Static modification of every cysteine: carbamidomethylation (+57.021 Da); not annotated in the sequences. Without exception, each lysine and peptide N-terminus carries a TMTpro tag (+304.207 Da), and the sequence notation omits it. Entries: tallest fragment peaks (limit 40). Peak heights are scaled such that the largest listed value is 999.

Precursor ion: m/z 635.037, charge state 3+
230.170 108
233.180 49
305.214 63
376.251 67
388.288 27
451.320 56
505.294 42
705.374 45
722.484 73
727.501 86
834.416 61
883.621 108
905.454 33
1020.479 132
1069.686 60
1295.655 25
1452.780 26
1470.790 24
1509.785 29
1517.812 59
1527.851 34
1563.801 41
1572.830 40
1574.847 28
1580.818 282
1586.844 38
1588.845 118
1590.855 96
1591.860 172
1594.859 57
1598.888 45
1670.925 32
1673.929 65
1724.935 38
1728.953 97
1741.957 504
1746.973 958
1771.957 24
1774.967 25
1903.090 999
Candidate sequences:
- AEQ[+0.9840]AEADKK 0.85
Modified residues: deamidation on Q3
Calculated monoisotopic mass: 1902.0880 Da
Organism: Python bivittatus
Precursor neutral mass: 1902.089 Da
Order not shown by the fragments: Q3-A4
Matched peaks: 305.21: tag ion | 376.25: b1 | 451.32: y1 | 505.29: b2 | 705.37: b4 | 834.42: b5 | 883.62: y2 | 905.45: b6 | 1020.48: b7 | 1069.69: y4 | 1452.78: b8 | 1527.85: y8 | 1903.09: precursor

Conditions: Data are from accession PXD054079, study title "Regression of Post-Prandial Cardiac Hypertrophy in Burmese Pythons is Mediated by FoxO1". Sampled organism(s): Python bivittatus. Experimental condition: material: heart ventricle tissue; mixed: pooled feeding timepoints (TMT multiplex). Protease: trypsin. MS/MS acquired on Q Exactive HF-X. Peaks come from MaxQuant's processed lists, in which most multiply charged fragments are given as 1+.